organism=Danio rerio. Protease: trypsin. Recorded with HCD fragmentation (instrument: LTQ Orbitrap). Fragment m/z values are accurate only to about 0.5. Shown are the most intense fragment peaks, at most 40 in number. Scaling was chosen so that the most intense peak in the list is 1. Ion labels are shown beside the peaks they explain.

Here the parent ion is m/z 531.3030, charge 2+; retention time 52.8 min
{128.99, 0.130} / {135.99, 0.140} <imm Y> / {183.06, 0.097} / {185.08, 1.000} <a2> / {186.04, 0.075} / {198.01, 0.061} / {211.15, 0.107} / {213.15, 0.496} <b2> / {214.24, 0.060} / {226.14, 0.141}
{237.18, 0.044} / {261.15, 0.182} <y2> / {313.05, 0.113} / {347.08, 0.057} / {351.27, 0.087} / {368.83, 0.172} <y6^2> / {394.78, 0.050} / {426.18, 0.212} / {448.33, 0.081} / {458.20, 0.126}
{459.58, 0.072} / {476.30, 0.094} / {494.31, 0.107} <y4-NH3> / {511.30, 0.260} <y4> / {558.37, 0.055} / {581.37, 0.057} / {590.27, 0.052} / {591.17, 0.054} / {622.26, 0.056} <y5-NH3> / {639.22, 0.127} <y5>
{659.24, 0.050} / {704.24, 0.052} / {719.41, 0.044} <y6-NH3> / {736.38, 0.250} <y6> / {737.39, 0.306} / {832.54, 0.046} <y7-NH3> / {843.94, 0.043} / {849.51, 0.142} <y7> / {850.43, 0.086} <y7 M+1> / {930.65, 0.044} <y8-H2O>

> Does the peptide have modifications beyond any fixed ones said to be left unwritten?
None to report.

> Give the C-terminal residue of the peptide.
That is lysine (K).

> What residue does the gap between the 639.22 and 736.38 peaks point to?
The gap equals 97.16 and corresponds to proline (P), which has a residue mass of 97.05.

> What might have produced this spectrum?
LVLPQSYNK (99%)

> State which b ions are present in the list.
b2.

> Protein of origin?
Integrin alpha-4 isoform X1 (itga4, A0AC58GHP5), residues 627 to 635.